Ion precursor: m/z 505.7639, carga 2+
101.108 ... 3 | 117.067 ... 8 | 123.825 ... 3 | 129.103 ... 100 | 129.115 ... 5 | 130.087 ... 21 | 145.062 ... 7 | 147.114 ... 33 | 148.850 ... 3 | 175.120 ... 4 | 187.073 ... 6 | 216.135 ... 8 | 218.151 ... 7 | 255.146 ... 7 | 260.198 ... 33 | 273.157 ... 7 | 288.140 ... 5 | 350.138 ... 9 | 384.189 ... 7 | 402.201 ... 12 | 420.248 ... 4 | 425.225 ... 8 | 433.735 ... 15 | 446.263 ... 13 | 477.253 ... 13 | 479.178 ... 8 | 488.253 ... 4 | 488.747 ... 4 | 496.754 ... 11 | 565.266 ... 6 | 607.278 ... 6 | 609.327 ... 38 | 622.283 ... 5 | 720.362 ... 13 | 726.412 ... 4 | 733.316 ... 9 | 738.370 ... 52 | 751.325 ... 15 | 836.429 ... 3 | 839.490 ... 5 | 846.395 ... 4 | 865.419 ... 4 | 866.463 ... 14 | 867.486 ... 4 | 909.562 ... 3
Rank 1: GSKEYGEIK - 99%
Mods: none
Monoisotopic mass: 1009.5080 Da
Matched intensity: 88%
Protein: Cob(I)alamin adenosyltransferase (SAMN02745219_00706, A0A1M6CJS3)
Measured neutral mass: 1009.513 Da
Fragment matches:
* 101.108 = immonium K
* 117.067 = a_2+
* 129.103 = y_1-H2O+
* 130.087 = y_1-NH3+
* 145.062 = b_2+
* 147.114 = y_1+
* 187.073 = int GE
* 216.135 = int SK
* 255.146 = b_3-H2O+
* 260.198 = y_2+
* 273.157 = b_3+
* 350.138 = int EYG
* 384.189 = b_4-H2O+
* 402.201 = b_4+
* 425.225 = y_7-NH3++
* 433.735 = y_7++
* 446.263 = y_4+
* 477.253 = y_8++
* 479.178 = int EYGE
* 496.754 = precursor-H2O++
* 565.266 = b_5+
* 609.327 = y_5+
* 622.283 = b_6+
* 720.362 = y_6-H2O+
* 733.316 = b_7-H2O+
* 738.370 = y_6+
* 751.325 = b_7+
* 846.395 = b_8-H2O+
* 866.463 = y_7+

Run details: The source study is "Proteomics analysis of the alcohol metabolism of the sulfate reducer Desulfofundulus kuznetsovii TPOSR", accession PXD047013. The sample comes from Desulfofundulus sp. TPOSR. Conditions of this sample: strain: TPOSR (DSM 110707); genome: GCF_011393055.1; material: cells; treatment: lactate (20 mM) as electron donor; time: mid-exponential phase. Proteins were digested with trypsin. The mass spectrometer used was Orbitrap Exploris 480, with HCD as the fragmentation method.